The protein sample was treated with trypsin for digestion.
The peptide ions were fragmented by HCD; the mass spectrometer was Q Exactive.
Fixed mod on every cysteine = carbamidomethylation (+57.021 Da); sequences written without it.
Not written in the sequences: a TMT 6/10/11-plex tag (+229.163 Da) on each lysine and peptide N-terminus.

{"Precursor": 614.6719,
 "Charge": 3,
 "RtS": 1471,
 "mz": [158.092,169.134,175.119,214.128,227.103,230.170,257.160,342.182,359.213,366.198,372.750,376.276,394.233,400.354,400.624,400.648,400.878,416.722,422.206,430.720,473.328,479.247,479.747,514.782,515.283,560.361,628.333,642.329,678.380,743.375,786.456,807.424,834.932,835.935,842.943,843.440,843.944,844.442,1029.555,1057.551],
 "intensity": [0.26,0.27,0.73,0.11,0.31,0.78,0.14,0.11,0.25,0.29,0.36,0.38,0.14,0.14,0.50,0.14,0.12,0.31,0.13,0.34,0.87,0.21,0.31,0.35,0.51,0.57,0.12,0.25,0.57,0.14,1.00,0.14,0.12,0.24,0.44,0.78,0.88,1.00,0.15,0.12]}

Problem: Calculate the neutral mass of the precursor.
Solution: It is 1840.994 Da, since (m/z − 1.00728) × 3 gives that value.

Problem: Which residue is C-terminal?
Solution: Lysine (K)

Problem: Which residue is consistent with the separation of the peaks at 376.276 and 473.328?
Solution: The observed gap, 97.052, agrees with the residue mass of proline (P), 97.053.

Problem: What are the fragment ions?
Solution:
376.276 → y1+ +K
473.328 → y2+ +P
560.361 → y3+ +S
786.456 → y5+ +PE
359.213 → b1+ +E
366.198 → b4++ +ESR
430.720 → b5++ +E
479.247 → b6++ +P
422.206 → b5-NH3++
230.170 → tag ion

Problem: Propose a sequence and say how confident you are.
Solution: EESREPVPESPK
Confidence: 0.99

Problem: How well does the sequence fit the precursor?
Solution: From the calculated m/z, 614.6718, an error of +0.1 ppm follows.